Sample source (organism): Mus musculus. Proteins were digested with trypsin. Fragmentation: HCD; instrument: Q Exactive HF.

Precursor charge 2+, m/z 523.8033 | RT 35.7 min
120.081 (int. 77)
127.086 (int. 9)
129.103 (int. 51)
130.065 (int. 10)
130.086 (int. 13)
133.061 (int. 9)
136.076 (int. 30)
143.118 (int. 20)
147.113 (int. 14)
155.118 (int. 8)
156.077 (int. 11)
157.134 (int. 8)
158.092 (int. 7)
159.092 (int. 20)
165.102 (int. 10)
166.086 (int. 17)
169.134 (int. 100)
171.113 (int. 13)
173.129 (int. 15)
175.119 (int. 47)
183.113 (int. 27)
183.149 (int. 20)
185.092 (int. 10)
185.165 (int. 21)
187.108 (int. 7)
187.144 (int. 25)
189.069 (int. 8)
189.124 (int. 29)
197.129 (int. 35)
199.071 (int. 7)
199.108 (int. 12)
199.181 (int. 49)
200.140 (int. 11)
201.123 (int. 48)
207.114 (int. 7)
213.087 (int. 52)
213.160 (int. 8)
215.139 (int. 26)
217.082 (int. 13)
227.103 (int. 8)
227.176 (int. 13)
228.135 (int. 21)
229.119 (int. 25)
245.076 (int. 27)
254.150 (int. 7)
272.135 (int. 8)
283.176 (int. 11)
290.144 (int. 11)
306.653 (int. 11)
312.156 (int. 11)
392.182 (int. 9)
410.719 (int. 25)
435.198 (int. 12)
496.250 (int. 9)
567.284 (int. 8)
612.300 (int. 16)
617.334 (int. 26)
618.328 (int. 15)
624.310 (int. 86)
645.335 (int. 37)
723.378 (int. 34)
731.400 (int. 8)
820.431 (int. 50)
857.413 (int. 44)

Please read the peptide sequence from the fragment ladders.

Precursor m/z 523.8033 at 2+ works out to 1045.592 Da neutral mass.

The y ladder begins at 19.018 (water plus a proton) and is read from the C-terminus:
y1 175.119: +156.101 = R
y? 496.250: +321.131 = a gap, left open
y? 567.284: +71.034 = A
y? 624.310: +57.026 = G
y? 723.378: +99.068 = V
y? 820.431: +97.053 = P
Delta (MH+ - last y): 226.17 = a gap consistent with L/I + L/I

These steps get as far as (226.17 Da)PVGA(321.131 Da)R, leaving the gaps open.

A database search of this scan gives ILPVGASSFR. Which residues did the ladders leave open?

- IL: calculated 226.168, observed 226.17
- SSF: calculated 321.132, observed 321.131
The whole peptide comes to 1045.592 Da, against 1045.592 measured.

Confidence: 0.99
Annotation:
624.310: y6
120.081: immonium F
820.431: y8
199.181: a2
175.119: y1
723.378: y7
410.719: y8^2
228.135: int(VGA)
227.176: b2
496.250: y4
567.284: y5
158.092: y1-17
254.150: int(PVG)